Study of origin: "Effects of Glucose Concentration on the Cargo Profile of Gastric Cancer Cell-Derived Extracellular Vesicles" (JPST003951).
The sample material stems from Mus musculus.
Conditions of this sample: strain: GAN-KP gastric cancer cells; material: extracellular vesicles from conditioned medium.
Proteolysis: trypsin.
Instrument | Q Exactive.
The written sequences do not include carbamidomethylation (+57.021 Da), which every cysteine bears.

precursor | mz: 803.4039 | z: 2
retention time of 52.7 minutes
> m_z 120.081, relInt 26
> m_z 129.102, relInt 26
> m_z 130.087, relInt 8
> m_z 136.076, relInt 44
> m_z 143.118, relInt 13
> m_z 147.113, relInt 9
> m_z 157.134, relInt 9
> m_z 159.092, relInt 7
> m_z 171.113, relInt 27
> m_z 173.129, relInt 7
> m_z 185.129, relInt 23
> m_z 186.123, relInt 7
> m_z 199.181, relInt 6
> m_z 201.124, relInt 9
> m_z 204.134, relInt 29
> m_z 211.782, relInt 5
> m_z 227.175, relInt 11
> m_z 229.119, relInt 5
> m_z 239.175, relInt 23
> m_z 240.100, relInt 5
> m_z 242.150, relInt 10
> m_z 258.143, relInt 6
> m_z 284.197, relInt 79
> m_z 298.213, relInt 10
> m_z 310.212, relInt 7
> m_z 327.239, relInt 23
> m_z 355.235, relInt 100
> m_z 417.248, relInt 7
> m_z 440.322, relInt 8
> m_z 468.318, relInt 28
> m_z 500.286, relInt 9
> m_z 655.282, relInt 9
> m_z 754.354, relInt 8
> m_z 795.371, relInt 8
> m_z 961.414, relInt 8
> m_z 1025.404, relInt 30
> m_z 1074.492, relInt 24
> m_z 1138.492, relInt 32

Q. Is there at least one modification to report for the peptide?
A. Yes, this peptide has oxidation on M11.

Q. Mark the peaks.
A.
mz,ion
147.113,y1
204.134,y2
417.248,y4
1025.404,y9
1138.492,y10
171.113,b2
284.197,b3
355.235,b4
468.318,b5
129.102,y1-H2O
130.087,y1-NH3
186.123,y2-H2O
500.286,y5-CH4SO
1074.492,y10-CH4SO
143.118,a2
327.239,a4
440.322,a5
157.134,internal IA-CO
185.129,internal IA
199.181,internal II-CO
201.124,internal LD-CO
227.175,internal II
229.119,internal LD
298.213,internal IIA

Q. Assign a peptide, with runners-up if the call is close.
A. GIIAILDDACM[Oxidation]NVGK (0.99)

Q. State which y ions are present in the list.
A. y1, y2, y4, y9 and y10.

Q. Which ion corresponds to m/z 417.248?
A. Ion y4 is the peak at m/z 417.248: the last 4 residues (NVGK), charge 1+.

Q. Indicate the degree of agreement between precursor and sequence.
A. Calculation gives m/z 803.4024, hence an error of +1.9 ppm.

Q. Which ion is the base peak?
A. The peak at m/z 355.235 comes from b4, that is, the first 4 residues (GIIA), charge 1+.